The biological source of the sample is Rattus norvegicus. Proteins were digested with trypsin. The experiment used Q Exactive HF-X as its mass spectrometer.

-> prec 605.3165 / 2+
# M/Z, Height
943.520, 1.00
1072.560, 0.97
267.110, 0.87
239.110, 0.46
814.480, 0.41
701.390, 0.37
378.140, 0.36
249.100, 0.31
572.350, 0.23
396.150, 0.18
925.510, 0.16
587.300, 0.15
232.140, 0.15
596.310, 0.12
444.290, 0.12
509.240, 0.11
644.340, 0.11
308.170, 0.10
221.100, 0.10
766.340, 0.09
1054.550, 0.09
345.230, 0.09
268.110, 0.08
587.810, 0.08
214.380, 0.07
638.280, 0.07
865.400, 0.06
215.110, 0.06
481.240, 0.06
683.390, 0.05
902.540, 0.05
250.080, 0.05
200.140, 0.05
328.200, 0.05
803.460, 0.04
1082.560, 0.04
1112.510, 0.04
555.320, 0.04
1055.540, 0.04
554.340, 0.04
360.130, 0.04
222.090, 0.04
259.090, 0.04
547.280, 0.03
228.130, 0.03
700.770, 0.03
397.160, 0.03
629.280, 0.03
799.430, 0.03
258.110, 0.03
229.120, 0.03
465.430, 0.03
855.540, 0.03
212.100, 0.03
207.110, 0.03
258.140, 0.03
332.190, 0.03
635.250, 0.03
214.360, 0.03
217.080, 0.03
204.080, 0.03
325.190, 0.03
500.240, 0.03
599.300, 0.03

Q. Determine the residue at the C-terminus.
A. The residue is arginine (R).

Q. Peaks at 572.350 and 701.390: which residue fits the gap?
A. Gap: 129.040 | Match: glutamate (E) | Residue mass: 129.043

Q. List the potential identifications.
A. HEEIEQVIGR (very high, 99%)

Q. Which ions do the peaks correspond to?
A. 232.140 = y2 | 345.230 = y3 | 444.290 = y4 | 572.350 = y5 | 701.390 = y6 | 814.480 = y7 | 943.520 = y8 | 1072.560 = y9 | 267.110 = b2 | 396.150 = b3 | 509.240 = b4 | 638.280 = b5 | 766.340 = b6 | 865.400 = b7 | 215.110 = y2-NH3 | 328.200 = y3-NH3 | 555.320 = y5-NH3 | 683.390 = y6-H2O | 925.510 = y8-H2O | 1054.550 = y9-H2O | 1055.540 = y9-NH3 | 249.100 = b2-H2O | 378.140 = b3-H2O | 481.240 = b8-NH3²⁺ | 239.110 = a2 | 596.310 = p-H2O²⁺ | 258.110 = int. EQ | 259.090 = int. EE